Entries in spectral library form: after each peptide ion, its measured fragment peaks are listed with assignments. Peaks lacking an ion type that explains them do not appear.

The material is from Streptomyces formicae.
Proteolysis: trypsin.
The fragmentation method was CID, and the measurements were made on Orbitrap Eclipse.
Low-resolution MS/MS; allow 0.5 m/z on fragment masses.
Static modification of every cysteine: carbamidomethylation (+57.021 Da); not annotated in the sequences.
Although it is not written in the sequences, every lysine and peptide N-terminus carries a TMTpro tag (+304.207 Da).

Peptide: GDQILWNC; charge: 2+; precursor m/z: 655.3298
276.0:5 y2-NH3
293.1:30 y2
462.1:11 y3-NH3
479.2:44 y3
480.2:2 y3 isotope
575.3:10 y4-NH3
592.2:21 y4
593.3:1 y4 isotope
605.3:5 b3
646.4:13 p-H2O++
705.4:3 y5
718.4:29 b4
719.5:2 b4 isotope
831.5:84 b5
1017.6:100 b6
1018.6:5 b6 isotope
1131.6:22 b7
1132.5:3 b7 isotope
Match confidence: 99%